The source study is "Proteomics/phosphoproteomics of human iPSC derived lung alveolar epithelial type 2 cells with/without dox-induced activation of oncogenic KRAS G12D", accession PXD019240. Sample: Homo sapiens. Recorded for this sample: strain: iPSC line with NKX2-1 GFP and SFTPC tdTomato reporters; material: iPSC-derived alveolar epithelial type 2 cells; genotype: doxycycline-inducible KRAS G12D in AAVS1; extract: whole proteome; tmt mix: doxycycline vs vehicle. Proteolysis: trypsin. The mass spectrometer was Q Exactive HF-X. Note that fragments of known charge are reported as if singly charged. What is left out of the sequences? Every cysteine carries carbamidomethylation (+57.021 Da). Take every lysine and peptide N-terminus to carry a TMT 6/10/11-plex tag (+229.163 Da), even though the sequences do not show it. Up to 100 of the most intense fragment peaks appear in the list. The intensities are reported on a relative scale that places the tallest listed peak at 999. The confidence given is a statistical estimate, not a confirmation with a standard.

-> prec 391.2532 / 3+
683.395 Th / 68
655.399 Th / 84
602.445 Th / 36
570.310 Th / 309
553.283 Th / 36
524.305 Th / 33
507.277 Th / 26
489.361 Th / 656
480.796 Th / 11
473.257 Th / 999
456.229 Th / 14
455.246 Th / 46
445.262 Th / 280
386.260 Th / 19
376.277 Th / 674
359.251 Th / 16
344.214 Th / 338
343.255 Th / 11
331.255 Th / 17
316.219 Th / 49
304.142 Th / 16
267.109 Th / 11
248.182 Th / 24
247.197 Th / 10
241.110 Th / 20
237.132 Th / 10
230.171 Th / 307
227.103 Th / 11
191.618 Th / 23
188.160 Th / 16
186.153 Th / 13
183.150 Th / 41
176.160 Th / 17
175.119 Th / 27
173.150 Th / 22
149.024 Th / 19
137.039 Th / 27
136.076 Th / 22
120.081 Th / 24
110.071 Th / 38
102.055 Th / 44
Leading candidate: GGEPLLK (probable, 95%)
Modified residues: only the fixed ones
Formula: C48[13C]8H96N10[15N]2O14
Mass error: -0.0 ppm
Share of listed intensity explained: 88%
Organism: Homo sapiens
Order not shown by the fragments: G1-G2
Fragment matches: 102.055 imm E, 227.103 internal-EP, 230.171 intact tag, 316.219 a(2), 344.214 b(2), 359.251 y(1)-NH3, 376.277 y(1), 445.262 a(3), 455.246 b(3)-H2O, 473.257 b(3), 489.361 y(2), 570.310 b(4), 602.445 y(3), 655.399 a(5), 683.395 b(5)